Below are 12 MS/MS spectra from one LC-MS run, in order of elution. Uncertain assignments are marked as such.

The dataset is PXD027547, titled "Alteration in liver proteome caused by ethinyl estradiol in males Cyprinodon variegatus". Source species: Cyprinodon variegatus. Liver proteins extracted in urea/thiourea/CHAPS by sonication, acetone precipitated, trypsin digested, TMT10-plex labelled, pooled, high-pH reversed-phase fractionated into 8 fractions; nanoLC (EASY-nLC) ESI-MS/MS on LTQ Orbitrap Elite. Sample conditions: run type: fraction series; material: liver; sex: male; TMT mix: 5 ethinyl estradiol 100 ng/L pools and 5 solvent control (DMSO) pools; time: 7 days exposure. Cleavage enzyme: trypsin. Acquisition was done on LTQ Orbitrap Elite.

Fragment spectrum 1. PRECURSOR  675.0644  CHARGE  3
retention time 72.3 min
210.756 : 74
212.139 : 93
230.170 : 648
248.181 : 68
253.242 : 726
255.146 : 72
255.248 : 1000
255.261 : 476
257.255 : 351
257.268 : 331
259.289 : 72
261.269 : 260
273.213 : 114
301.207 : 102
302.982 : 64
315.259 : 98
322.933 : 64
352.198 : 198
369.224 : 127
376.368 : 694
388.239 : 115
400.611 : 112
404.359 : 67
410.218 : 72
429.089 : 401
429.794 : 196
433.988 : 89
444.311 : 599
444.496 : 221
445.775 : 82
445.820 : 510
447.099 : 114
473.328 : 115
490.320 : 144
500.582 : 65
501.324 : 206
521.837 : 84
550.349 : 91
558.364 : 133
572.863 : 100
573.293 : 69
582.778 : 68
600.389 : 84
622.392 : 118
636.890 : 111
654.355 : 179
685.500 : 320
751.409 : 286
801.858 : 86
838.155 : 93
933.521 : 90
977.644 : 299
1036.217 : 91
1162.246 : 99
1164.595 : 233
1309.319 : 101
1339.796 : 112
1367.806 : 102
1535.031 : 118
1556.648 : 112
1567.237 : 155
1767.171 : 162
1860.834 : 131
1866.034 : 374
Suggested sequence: [+229.1629]-ASLK[+229.1629]PSTQPPTSPPR selected as M+1 (0.99)
Mods: a TMT 6/10/11-plex tag on the N-terminus and a TMT 6/10/11-plex tag on K4; Bonds covered: 8 of 14; From protein: Rho GTPase-activating protein 1-like (A0A3Q2CZL5); Protein positions: 216-230; Protein's organism: Cyprinodon variegatus
Interpreted peaks: 230.170 tag ion, 751.409 y7, 1164.595 y11, 501.324 b3, 352.198 y3-NH3, 429.794 b4^2, 654.355 y6, 369.224 y3, 388.239 b2, 473.328 a3, 273.213 a1, 301.207 b1, 521.837 b6^2, 255.146 y2-NH3

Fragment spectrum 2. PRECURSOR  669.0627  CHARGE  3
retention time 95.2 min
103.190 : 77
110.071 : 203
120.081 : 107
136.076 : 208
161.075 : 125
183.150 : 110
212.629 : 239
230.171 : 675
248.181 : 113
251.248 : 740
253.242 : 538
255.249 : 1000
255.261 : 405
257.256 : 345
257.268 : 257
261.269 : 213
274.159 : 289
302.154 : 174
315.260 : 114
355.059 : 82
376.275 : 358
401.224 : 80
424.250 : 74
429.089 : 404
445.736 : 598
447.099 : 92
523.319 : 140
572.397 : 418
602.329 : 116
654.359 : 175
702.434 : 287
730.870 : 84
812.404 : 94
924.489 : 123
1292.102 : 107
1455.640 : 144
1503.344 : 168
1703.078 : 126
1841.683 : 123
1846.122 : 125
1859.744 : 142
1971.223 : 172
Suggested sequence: [+229.1629]-GHVMVNGPTTPIPVK[+229.1629] (0.75)
Interpreted peaks: 230.171 tag ion, 572.397 y3, 376.275 y1, 212.629 b2^2, 110.071 imm(H), 654.359 b4, 523.319 b3, 924.489 b7, 424.250 b2

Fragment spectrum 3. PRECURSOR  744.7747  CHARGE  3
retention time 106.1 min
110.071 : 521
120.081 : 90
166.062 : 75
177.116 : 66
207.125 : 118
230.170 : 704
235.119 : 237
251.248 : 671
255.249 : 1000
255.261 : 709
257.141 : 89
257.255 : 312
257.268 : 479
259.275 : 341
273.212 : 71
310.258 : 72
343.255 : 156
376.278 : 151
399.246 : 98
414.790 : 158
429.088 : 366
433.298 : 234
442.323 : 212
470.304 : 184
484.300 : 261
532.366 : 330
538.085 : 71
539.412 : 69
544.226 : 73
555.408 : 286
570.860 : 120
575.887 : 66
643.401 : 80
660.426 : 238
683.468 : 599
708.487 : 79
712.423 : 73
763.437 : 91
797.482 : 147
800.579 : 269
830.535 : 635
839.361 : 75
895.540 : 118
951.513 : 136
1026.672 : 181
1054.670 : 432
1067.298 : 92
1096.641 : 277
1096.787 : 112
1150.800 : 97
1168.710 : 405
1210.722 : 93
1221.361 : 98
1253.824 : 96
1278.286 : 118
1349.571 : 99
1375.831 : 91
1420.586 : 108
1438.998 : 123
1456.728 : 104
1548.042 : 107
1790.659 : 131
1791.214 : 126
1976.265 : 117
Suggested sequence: [+229.1629]-IVIQFHELQPHQVGK[+229.1629] selected as M+1 (0.99)
Mods: a TMT 6/10/11-plex tag on the N-terminus and a TMT 6/10/11-plex tag on K15; Bonds covered: 12 of 14; From protein: D-dopachrome decarboxylase (A0A3Q2CSB7); Protein positions: 96-110; Protein's organism: Cyprinodon variegatus
Interpreted peaks: 230.170 tag ion, 830.535 b5, 683.468 b4, 110.071 imm(H), 532.366 y3, 555.408 b3, 1096.641 b7, 484.300 b6^2, 660.426 y4, 433.298 y2, 442.323 b2, 343.255 b1, 376.278 y1, 797.482 y5, 399.246 y5^2, 120.081 imm(F), 643.401 y4-NH3

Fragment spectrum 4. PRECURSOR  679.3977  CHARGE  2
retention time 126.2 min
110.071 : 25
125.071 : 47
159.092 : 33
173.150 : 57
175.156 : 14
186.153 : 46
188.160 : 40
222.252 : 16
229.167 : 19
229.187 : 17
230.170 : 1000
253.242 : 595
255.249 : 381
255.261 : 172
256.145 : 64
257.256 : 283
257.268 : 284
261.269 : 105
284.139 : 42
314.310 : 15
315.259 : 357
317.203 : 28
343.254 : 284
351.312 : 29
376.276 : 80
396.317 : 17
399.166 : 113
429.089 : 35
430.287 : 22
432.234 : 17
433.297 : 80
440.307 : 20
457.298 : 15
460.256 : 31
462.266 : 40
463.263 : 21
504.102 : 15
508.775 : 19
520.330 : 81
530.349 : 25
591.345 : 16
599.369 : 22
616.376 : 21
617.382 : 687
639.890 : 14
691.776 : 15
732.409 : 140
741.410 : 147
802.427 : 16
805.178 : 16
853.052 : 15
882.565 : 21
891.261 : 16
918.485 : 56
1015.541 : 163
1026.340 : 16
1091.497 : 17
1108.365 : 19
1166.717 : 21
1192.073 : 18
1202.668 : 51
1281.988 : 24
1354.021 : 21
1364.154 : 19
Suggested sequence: [+229.1629]-LPWDPSGK[+229.1629] (0.99)
Mods: a TMT 6/10/11-plex tag on the N-terminus and a TMT 6/10/11-plex tag on K8; Precursor error: +0.1 ppm; Bonds covered: 7 of 7; From protein: DNA-(apurinic or apyrimidinic site) lyase (A0A3Q2DY75); Protein positions: 190-197; Protein's organism: Cyprinodon variegatus
Interpreted peaks: 230.170 tag ion, 617.382 y4, 315.259 a1, 343.254 b1, 1015.541 y7, 741.410 b4, 732.409 y5, 399.166 PWD internal, 520.330 y3, 376.276 y1, 433.297 y2, 918.485 y6, 159.092 imm(W), 599.369 y4-H2O, 440.307 b2

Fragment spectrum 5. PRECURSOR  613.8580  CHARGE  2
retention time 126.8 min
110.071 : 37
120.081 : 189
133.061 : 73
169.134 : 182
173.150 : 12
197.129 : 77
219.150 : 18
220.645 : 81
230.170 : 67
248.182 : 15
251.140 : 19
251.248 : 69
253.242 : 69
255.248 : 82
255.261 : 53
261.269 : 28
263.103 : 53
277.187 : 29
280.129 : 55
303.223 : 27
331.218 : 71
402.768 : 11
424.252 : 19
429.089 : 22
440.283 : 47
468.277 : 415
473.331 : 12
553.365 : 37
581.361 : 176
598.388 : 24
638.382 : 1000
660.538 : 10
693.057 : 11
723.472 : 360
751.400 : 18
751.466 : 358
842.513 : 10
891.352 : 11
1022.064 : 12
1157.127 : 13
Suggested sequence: [+229.1629]-THLGLPVFN (0.99)
Mods: a TMT 6/10/11-plex tag on the N-terminus; Precursor error: -0.6 ppm; Bonds covered: 7 of 8; From protein: Succinate--CoA ligase [ADP/GDP-forming] subunit alpha, mitochondrial (SUCLG1, A0A3Q2CYA6); Protein positions: 72-80; Protein's organism: Cyprinodon variegatus
Interpreted peaks: 638.382 b4, 468.277 b2, 723.472 a5, 751.466 b5, 120.081 imm(F), 169.134 PV-CO internal, 581.361 b3, 197.129 PV internal, 133.061 y1, 331.218 b1, 230.170 tag ion, 280.129 y2, 263.103 y2-NH3, 440.283 a2, 110.071 imm(H), 553.365 a3, 303.223 a1

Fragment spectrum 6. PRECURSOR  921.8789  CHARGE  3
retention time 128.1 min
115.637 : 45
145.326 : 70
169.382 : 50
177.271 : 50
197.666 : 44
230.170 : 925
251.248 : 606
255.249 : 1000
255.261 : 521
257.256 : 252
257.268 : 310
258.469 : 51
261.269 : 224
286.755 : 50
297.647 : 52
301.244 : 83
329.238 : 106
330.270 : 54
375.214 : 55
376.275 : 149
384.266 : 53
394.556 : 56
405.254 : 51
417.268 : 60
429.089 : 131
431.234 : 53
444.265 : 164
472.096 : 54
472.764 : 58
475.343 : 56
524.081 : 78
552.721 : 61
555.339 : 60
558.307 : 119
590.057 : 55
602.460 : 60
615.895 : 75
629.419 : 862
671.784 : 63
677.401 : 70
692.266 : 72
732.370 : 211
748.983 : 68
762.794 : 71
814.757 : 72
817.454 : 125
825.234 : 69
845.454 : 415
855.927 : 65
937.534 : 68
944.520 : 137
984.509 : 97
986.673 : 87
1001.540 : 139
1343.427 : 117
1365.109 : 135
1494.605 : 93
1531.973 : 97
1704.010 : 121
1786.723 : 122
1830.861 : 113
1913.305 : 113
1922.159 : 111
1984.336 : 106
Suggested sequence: [+229.1629]-VN[+0.9840]NSSLVGLGYTQTLK[+229.1629]PGVK[+229.1629] (0.95)
Mods: a TMT 6/10/11-plex tag on the N-terminus, deamidation on N2, a TMT 6/10/11-plex tag on K16 and a TMT 6/10/11-plex tag on K20; Precursor error: -0.1 ppm; Bonds covered: 11 of 19; From protein: Non-selective voltage-gated ion channel VDAC1 (A0A3Q2CZ33); Protein positions: 237-256; Protein's organism: Cyprinodon variegatus
Interpreted peaks: 230.170 tag ion, 629.419 y4, 845.454 b6, 732.370 b5, 444.265 b2, 376.275 y1, 1001.540 b8, 944.520 b7, 817.454 a6, 558.307 b3, 329.238 b1, 984.509 b8-NH3, 986.673 y5, 301.244 a1, 475.343 y2

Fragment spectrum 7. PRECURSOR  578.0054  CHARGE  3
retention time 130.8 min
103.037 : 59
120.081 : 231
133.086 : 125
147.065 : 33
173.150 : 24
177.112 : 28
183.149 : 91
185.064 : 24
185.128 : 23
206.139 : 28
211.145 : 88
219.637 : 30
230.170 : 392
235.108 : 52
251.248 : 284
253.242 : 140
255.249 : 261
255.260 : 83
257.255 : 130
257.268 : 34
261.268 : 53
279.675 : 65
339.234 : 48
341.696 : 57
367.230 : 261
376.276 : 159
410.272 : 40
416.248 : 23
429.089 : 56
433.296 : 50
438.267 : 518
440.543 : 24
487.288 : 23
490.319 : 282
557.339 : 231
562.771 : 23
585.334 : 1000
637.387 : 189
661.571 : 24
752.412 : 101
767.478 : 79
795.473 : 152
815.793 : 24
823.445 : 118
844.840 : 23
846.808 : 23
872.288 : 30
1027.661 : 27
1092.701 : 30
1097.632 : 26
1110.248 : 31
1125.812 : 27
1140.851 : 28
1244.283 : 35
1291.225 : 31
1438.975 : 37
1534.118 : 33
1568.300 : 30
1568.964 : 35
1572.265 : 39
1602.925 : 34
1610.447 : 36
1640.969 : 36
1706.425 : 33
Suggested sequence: [+229.1629]-HAFPLLADFNK[+229.1629] selected as M+1 (0.99)
Mods: a TMT 6/10/11-plex tag on the N-terminus and a TMT 6/10/11-plex tag on K11; Bonds covered: 10 of 10; From protein: Uncharacterized protein (A0A3Q2G2J9); Protein positions: 110-120; Protein's organism: Cyprinodon variegatus
Interpreted peaks: 585.334 b3, 438.267 b2, 230.170 tag ion, 490.319 y2, 367.230 b1, 557.339 a3, 120.081 imm(F), 637.387 y3, 376.276 y1, 795.473 b5, 823.445 y5, 752.412 y4, 183.149 PL-CO internal, 211.145 PL internal, 767.478 a5, 341.696 b4^2, 339.234 a1, 410.272 a2, 219.637 b2^2, 185.128 LA internal

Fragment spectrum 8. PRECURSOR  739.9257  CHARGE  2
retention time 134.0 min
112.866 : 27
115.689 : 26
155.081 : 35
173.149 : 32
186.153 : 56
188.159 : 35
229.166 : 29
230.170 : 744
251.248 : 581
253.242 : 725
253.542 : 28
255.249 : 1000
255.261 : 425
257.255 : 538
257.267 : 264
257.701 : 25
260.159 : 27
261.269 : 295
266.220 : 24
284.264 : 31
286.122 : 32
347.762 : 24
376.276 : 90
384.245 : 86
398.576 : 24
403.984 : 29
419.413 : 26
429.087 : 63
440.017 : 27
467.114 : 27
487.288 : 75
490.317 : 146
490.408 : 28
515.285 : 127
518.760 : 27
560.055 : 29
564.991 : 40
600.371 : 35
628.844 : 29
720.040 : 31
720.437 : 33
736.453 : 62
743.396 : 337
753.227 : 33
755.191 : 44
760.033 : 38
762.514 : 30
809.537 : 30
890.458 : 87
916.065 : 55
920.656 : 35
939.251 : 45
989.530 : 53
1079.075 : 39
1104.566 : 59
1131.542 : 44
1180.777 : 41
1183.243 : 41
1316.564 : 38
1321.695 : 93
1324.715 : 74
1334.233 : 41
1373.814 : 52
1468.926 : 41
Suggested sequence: [+229.1629]-PGMLDFVNK[+229.1629] (0.80)
Interpreted peaks: 230.170 tag ion, 743.396 b5, 490.317 y2, 515.285 b3, 376.276 y1, 890.458 b6, 384.245 b2, 487.288 a3, 736.453 y4, 989.530 b7

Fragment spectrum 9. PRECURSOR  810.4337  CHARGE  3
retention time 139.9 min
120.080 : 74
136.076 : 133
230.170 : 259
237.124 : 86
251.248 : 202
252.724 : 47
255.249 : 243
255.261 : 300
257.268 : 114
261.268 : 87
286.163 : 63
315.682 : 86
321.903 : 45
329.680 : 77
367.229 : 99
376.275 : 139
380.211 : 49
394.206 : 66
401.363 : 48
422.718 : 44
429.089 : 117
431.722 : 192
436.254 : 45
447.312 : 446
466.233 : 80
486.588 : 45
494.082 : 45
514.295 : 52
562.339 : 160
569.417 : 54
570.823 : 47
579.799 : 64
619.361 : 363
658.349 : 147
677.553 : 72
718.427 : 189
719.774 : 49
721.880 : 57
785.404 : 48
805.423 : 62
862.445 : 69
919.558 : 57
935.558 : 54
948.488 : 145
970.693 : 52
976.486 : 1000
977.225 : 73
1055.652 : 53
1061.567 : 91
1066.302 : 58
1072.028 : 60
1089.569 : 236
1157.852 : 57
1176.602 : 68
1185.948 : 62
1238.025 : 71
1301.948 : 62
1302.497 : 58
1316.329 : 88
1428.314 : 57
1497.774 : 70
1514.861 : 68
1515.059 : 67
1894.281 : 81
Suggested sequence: [+229.1629]-HFGSFGNLSTYASIVGN[+0.9840]AK[+229.1629] (0.99)
Mods: a TMT 6/10/11-plex tag on the N-terminus, deamidation on N17 and a TMT 6/10/11-plex tag on K19; Precursor error: +0.0 ppm; Bonds covered: 14 of 18; From protein: Hemoglobin subunit epsilon 1 (A0A3Q2GKV3); Protein positions: 42-60; Protein's organism: Cyprinodon variegatus
Interpreted peaks: 976.486 b7, 447.312 y2, 619.361 y4, 230.170 tag ion, 1089.569 b8, 431.722 b6^2, 718.427 y5, 562.339 y3, 658.349 b4, 948.488 a7, 376.275 y1, 136.076 imm(Y), 367.229 b1, 1061.567 a8, 329.680 b4^2, 120.080 imm(F), 862.445 b6, 1176.602 b9, 394.206 b5-H2O^2, 579.799 b9-H2O^2, 286.163 b3^2, 805.423 b5, 514.295 b2, 422.718 b6-H2O^2

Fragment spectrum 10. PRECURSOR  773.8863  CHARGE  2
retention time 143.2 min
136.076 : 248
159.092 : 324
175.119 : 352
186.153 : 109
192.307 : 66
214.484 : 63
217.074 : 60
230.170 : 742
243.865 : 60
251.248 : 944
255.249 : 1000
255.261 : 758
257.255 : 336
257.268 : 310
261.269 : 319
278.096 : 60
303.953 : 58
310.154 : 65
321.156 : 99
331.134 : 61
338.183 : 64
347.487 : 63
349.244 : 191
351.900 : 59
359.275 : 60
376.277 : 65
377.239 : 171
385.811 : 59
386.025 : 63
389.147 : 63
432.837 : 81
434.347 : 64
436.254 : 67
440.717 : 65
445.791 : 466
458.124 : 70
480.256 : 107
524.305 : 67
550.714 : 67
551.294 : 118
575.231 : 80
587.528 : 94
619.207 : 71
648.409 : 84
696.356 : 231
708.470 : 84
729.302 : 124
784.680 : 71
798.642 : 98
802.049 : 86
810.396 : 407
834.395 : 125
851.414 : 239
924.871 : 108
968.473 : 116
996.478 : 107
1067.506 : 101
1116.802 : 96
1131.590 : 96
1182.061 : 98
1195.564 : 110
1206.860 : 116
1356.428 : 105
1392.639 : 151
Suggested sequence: [+229.1629]-FFGN[+0.9840]NWAAAYR (0.99)
Mods: a TMT 6/10/11-plex tag on the N-terminus and deamidation on N4; Precursor error: +0.8 ppm; Bonds covered: 8 of 10; From protein: Aldo-keto reductase family 7, member A3 (aflatoxin aldehyde reductase) (A0A3Q2GI98); Protein positions: 244-254; Protein's organism: Cyprinodon variegatus
Interpreted peaks: 230.170 tag ion, 810.396 b5, 175.119 y1, 159.092 imm(W), 136.076 imm(Y), 851.414 y7, 696.356 b4, 349.244 a1, 377.239 b1, 834.395 y7-NH3, 551.294 y5, 996.478 b6, 480.256 y4, 1067.506 b7, 321.156 y2-NH3, 524.305 b2, 338.183 y2

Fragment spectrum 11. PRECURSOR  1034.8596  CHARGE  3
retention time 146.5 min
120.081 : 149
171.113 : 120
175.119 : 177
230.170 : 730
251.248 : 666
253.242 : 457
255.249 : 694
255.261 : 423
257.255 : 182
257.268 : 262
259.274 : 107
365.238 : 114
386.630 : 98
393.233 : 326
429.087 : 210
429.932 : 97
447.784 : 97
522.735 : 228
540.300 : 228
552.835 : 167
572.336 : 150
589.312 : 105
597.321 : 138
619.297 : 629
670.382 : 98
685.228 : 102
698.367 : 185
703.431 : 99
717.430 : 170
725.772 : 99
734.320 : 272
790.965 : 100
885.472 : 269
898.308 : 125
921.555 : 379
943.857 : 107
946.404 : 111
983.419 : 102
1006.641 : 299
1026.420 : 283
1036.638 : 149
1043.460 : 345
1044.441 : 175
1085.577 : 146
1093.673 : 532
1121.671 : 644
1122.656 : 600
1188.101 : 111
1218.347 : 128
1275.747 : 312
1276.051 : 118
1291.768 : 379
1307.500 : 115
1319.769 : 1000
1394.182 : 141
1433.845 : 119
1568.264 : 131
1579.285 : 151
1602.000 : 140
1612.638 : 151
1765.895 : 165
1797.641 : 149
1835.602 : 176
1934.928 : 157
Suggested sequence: [+229.1629]-GK[+229.1629]YNLSPTIFFC[+57.0215]ATPPDDGNLC[+57.0215]R selected as M+1 (0.90)
Mods: a TMT 6/10/11-plex tag on the N-terminus, a TMT 6/10/11-plex tag on K2, carbamidomethylation on C12 and carbamidomethylation on C22; Bonds covered: 8 of 22; From protein: Sorbitol dehydrogenase (A0A3Q2EBA6); Protein positions: 105-127; Protein's organism: Cyprinodon variegatus
Interpreted peaks: 1319.769 b8, 230.170 tag ion, 1121.671 b6, 619.297 y5, 1093.673 a6, 1291.768 a8, 921.555 b4, 1043.460 y9, 1026.420 y9-NH3, 734.320 y6, 175.119 y1, 120.081 imm(F), 946.404 y8

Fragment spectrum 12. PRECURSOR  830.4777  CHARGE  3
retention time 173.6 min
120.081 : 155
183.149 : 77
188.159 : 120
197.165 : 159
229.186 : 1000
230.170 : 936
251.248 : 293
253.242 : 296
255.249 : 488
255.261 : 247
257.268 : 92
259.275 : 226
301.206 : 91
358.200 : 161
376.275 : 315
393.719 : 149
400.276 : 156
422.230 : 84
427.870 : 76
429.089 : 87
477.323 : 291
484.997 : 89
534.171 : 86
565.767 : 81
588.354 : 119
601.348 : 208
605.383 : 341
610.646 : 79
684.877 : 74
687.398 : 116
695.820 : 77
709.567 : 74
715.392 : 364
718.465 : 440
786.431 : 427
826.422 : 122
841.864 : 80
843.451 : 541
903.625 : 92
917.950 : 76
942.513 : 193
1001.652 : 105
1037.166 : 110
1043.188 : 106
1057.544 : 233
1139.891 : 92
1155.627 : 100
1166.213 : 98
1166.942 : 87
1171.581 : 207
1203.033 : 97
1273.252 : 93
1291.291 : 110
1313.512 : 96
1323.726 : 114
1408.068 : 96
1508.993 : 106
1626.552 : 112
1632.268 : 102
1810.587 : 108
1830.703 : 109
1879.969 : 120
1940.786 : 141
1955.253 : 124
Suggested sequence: [+229.1629]-AVSNNAGVDNFGLGLLLQTK[+229.1629] (0.99)
Mods: a TMT 6/10/11-plex tag on the N-terminus and a TMT 6/10/11-plex tag on K20; Precursor error: +2.3 ppm; Bonds covered: 14 of 19
Interpreted peaks: 230.170 tag ion, 843.451 b7, 718.465 y4, 786.431 b6, 715.392 b5, 605.383 y3, 376.275 y1, 477.323 y2, 1057.544 b9, 601.348 b4, 1171.581 b10, 942.513 b8, 400.276 b2, 120.081 imm(F), 826.422 b7-NH3, 588.354 y3-NH3, 687.398 a5, 1001.652 y7, 301.206 b1